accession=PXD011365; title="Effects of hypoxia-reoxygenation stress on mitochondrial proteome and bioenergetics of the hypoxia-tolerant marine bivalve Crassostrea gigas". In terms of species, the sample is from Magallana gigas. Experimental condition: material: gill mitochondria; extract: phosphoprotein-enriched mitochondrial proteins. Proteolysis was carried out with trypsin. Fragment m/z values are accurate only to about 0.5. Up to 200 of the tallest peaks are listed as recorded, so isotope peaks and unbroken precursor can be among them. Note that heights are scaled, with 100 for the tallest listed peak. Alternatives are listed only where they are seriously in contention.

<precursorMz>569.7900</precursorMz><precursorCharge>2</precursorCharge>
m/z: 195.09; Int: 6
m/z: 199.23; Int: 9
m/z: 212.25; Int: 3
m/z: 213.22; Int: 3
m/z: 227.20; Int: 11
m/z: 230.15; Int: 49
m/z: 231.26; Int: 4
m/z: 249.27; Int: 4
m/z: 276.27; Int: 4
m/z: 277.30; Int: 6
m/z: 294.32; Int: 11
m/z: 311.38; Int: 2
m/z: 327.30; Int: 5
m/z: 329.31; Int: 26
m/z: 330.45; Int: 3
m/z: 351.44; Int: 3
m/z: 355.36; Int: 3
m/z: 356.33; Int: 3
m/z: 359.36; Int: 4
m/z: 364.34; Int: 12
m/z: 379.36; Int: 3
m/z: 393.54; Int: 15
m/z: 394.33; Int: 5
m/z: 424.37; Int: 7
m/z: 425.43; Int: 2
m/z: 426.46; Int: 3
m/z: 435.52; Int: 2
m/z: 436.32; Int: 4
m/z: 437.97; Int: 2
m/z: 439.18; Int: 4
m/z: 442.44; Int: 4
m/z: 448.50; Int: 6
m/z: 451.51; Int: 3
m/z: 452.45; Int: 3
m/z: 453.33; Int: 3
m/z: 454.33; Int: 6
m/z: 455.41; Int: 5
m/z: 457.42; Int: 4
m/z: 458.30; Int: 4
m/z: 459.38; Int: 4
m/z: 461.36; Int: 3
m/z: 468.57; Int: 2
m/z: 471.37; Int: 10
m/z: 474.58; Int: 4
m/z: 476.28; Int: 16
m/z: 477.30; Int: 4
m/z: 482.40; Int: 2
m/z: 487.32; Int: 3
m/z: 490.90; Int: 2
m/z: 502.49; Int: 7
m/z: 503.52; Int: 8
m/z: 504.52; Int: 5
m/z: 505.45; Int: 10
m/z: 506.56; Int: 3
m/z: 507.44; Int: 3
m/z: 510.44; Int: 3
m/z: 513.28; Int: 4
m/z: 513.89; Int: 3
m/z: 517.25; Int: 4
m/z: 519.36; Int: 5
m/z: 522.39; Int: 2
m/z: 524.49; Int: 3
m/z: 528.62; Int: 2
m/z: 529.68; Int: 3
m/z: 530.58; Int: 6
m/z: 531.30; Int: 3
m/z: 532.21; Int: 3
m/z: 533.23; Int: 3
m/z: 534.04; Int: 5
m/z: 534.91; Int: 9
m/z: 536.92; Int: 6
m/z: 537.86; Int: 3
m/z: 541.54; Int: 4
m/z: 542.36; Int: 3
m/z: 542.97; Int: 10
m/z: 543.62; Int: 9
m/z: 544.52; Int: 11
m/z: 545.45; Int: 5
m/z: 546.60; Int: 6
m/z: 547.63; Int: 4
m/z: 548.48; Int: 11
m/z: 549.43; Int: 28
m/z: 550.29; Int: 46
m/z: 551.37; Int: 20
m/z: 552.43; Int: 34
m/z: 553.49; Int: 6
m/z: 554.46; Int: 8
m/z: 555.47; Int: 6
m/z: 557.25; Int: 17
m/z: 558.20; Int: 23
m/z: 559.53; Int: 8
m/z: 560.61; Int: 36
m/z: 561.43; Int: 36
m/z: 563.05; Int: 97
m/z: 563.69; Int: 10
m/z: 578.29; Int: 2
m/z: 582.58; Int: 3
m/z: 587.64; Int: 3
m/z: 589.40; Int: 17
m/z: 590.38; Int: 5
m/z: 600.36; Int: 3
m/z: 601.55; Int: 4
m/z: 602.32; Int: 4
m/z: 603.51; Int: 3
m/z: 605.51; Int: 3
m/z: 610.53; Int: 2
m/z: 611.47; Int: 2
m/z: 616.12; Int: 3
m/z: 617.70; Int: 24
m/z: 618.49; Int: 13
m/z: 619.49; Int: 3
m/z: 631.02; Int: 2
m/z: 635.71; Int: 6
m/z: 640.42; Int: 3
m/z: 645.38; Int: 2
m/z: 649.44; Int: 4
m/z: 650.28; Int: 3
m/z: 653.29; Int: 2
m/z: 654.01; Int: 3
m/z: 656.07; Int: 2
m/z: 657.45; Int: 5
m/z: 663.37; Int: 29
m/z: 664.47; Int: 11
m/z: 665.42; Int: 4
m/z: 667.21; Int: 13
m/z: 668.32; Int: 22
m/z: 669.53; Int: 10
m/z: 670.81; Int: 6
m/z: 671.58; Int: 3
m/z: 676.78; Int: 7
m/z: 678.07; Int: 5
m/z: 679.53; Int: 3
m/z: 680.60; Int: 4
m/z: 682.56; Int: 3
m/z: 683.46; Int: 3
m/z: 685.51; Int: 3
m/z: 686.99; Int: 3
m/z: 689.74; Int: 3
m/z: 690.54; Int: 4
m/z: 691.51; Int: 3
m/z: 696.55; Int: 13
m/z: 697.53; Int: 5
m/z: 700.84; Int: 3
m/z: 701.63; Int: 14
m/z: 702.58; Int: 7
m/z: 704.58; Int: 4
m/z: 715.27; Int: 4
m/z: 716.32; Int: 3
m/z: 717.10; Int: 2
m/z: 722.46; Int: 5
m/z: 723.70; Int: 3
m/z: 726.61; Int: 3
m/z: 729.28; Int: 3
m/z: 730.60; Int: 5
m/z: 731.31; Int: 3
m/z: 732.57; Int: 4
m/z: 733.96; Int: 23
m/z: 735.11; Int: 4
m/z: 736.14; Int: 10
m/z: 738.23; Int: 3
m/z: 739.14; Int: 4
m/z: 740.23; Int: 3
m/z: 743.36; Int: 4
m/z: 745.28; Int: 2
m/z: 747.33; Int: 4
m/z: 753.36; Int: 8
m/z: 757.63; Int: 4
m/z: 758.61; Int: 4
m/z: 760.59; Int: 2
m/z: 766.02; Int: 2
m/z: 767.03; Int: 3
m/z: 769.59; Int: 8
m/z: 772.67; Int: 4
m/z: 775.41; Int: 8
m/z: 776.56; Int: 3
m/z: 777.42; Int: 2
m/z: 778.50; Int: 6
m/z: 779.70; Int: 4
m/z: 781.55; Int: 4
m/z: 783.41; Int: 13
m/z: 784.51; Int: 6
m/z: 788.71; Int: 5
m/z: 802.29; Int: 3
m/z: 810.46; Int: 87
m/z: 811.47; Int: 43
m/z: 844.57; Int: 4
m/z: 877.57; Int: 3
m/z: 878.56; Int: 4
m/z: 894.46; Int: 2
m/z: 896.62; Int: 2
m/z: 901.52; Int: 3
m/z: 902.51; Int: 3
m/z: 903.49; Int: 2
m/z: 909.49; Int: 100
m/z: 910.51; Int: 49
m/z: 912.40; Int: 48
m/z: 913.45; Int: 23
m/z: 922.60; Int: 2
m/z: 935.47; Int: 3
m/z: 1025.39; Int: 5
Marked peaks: 230.15 -> b2, 329.31 -> b3, 364.34 -> y3, 476.28 -> b4, 477.30 -> b4 isotope, 550.29 -> y4, 551.37 -> y4 isotope, 560.61 -> precursor-H2O++, 589.40 -> b5, 590.38 -> b5 isotope, 663.37 -> y5, 664.47 -> y5 isotope, 775.41 -> b6, 776.56 -> b6 isotope, 810.46 -> y6, 811.47 -> y6 isotope, 909.49 -> y7, 910.51 -> y7 isotope, 935.47 -> b7
Best candidate: TQVFIWC[Carbamidomethyl]GK [very strong, 99%]
Calculated mass: 1137.5641 Da; Share of listed intensity explained: 33%; Measured neutral mass: 1137.565 Da; Order not fixed by the main ion series: T1-Q2, G8-K9